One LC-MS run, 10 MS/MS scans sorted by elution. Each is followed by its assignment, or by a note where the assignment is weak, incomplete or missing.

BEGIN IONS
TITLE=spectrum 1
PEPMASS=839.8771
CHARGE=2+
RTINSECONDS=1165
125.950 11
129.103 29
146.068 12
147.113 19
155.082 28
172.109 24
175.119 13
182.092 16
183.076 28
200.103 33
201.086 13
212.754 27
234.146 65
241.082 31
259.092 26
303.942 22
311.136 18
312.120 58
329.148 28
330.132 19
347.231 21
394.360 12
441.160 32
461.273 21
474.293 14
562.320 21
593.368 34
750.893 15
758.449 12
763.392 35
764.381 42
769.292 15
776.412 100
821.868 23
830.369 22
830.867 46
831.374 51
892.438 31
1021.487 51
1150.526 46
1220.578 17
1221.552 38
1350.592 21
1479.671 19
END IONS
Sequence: QAEEAEEQSN[+0.9840]TNLSK [80%]; or QAEEAEEQ[+0.9840]SNTNLSK [15%]
Localization is not certain.
Protein match: Myosin-2 (Myh2, G3UW82)
Peaks accounted for, taking the likeliest candidate: 234.15 y2; 312.12 b3-NH3; 1021.49 y9; 831.37 p-NH3++; 1150.53 y10; 830.87 p-H2O++; 764.38 y7; 1221.55 y11; 200.10 b2; 441.16 b4-NH3; 241.08 int EE-H2O; 892.44 y8; 129.10 y1-H2O; 183.08 b2-NH3; 329.15 b3; 259.09 int EE; 172.11 a2; 461.27 y4; 562.32 y5; 347.23 y3; 1350.59 y12; 147.11 y1; 1479.67 y13; 330.13 int AEE; 311.14 b3-H2O; 182.09 b2-H2O; 769.29 b7-H2O; 201.09 int AE

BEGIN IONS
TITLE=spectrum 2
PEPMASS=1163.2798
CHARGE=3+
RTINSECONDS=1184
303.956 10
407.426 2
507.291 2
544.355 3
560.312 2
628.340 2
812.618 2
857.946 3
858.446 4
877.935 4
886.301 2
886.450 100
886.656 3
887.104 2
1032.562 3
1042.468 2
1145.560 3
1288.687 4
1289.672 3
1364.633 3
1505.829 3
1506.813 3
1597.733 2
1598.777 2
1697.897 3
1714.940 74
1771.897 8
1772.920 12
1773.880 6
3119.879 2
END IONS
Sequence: no confident match

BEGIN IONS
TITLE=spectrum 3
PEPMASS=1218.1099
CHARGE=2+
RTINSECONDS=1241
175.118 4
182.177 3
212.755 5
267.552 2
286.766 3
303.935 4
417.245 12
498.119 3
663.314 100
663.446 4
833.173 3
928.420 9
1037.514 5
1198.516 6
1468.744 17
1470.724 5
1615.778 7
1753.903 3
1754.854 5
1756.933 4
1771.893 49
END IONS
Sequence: not identified

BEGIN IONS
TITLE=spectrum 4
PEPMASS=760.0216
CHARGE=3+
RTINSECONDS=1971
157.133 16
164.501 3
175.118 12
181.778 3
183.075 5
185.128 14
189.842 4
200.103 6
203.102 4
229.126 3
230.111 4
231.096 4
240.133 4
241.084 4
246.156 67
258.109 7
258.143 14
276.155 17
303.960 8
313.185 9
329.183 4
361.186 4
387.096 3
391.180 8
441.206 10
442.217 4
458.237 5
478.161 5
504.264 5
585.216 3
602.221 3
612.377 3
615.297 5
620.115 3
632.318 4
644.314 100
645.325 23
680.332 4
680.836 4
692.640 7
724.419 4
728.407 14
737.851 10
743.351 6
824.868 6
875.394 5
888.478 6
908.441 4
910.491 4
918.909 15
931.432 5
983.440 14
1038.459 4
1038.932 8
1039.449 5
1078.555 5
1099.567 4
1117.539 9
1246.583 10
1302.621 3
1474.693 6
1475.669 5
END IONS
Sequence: LAQESTM[+57.0215]DVENDKQQLDEK [70%]
Peaks accounted for: 276.16 y2; 157.13 a2; 918.91 y15++; 983.44 y16++; 258.14 y2-H2O; 185.13 b2; 1246.58 y10; 1117.54 y9; 313.19 b3; 1038.93 y17-NH3++; 391.18 y3; 743.35 y6-NH3; 888.48 y7; 824.87 y13++; 875.39 y14++; 504.26 y4; 615.30 y5-NH3; 1038.46 y17-H2O++; 632.32 y5

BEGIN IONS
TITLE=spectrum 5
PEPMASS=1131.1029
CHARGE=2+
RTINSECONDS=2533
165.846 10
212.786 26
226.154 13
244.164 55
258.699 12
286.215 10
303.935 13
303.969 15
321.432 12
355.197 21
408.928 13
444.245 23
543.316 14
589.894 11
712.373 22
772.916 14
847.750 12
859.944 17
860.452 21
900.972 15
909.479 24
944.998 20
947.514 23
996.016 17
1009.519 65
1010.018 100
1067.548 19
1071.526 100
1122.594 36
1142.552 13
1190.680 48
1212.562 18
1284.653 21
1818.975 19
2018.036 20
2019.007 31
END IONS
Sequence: IEAQNRPFDAK[+14.0157]TSVFVAEPK [40%]
Peaks accounted for: 1071.53 b9; 1010.02 y18++; 1009.52 b18++; 244.16 y2; 1190.68 y11; 1122.59 p-NH3++; 909.48 b16++; 444.25 y4; 712.37 b6; 355.20 y3-H2O; 860.45 b15++ isotope; 1284.65 b11; 945.00 b17++; 2018.04 b18; 859.94 b15++; 900.97 b16-NH3++; 543.32 y5; 1142.55 b10; 226.15 y2-H2O

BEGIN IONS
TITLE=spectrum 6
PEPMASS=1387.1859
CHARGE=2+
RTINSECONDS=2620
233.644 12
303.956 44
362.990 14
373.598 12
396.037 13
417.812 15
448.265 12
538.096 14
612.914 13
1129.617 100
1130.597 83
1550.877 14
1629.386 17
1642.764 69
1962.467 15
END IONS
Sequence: unassigned

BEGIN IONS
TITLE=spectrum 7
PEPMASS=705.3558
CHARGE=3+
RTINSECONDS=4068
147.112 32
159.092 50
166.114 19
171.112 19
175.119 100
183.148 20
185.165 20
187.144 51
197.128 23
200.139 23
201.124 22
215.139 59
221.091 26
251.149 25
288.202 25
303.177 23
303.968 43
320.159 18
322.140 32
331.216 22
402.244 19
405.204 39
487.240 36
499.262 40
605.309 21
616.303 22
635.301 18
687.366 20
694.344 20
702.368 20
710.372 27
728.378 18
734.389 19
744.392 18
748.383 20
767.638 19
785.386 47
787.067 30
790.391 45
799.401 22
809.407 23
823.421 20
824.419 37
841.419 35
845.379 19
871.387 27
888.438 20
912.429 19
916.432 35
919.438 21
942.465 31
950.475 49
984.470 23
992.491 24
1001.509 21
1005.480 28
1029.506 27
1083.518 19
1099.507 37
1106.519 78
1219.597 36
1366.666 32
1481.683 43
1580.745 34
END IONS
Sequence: ITGYVVDFLTEENKW[+15.9949]QR [70%]
Peaks accounted for: 175.12 y1; 1106.52 y8; 215.14 b2; 187.14 a2; 159.09 W immonium; 950.48 y15++; 1481.68 y11; 1219.60 y9; 487.24 y3-H2O; 1580.75 y12; 322.14 int TGY; 1366.67 y10; 1005.48 y7; 992.49 y16-NH3++; 197.13 b2-H2O; 303.18 y2; 748.38 b7; 320.16 int GYV

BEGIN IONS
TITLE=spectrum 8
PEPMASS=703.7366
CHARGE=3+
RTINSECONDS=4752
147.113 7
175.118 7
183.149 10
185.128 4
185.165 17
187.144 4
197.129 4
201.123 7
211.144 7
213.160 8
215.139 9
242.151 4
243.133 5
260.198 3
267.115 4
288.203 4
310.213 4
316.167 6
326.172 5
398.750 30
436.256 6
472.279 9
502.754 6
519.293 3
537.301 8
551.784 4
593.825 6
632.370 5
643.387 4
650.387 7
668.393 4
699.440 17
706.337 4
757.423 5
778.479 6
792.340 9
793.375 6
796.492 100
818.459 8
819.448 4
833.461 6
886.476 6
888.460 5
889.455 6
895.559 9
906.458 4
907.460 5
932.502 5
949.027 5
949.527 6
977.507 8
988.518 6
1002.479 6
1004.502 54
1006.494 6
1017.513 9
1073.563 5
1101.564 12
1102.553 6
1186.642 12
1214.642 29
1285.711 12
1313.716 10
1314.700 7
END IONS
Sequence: LVNQEVLADPLVPPQLTIK plus a sodium ion in place of a proton (+21.982 Da), site not determined [40%]
Peaks accounted for: 796.49 y7; 1004.50 b9; 398.75 y7++; 1214.64 b11; 699.44 y6; 185.17 a2; 1285.71 a12; 1186.64 a11; 1101.56 b10; 183.15 int PL-CO; 1313.72 b12; 895.56 y8; 215.14 int LT; 537.30 int PPQLT; 213.16 b2; 211.14 int PL; 147.11 y1; 650.39 int PPQLTI; 949.53 y17++ isotope; 778.48 y7-H2O; 436.26 int PPQL; 949.03 y17++; 326.17 int DPL; 1073.56 a10; 187.14 int LT-CO; 310.21 int PLV; 185.13 int LA; 197.13 int VP; 242.15 int QL; 260.20 y2

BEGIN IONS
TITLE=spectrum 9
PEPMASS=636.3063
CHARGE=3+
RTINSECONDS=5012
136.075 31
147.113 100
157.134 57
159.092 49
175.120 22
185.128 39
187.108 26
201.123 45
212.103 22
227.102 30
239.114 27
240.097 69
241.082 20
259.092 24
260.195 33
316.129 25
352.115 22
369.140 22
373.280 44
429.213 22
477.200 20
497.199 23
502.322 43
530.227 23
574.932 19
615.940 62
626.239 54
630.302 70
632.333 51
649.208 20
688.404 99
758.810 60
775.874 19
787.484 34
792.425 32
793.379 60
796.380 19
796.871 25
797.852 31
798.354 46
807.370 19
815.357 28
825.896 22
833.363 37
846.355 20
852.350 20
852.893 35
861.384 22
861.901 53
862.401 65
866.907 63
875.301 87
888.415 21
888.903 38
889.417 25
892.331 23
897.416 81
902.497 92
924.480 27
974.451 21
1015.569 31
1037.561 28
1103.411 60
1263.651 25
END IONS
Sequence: QQEEEPEIDVWELLK + a sodium ion in place of a proton (+21.982 Da) (site open) [90%]
Protein match: Myosin-binding protein C, slow-type (Mybpc1, A0A571BEN1)
Peaks accounted for: 147.11 y1; 688.40 y5; 630.30 p-H2O+++; 240.10 b2-NH3; 1103.41 b9-NH3; 626.24 b5-H2O; 632.33 y10++; 159.09 W immonium; 373.28 y3; 502.32 y4; 260.20 y2; 1037.56 y8; 924.48 y7; 239.11 b2-H2O; 1263.65 y10; 497.20 b4-H2O; 429.21 int WEL; 825.90 y13++; 369.14 b3-NH3

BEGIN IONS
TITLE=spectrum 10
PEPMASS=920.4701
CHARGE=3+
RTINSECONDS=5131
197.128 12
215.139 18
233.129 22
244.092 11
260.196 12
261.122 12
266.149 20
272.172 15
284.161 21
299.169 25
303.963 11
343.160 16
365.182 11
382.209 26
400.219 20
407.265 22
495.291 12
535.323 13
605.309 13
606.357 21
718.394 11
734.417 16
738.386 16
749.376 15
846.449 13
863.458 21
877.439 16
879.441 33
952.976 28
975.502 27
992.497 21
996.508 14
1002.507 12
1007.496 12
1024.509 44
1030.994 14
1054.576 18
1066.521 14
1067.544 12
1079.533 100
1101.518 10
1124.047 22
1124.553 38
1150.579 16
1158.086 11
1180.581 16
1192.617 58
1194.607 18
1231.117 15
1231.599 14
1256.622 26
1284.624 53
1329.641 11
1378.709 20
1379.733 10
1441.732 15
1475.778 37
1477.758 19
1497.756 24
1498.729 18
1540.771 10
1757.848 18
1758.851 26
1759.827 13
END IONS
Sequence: unassigned

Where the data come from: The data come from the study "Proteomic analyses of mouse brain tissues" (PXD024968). Organism: Mus musculus. Enzyme: trypsin. Tandem mass spectra were obtained on Q Exactive HF by means of HCD fragmentation.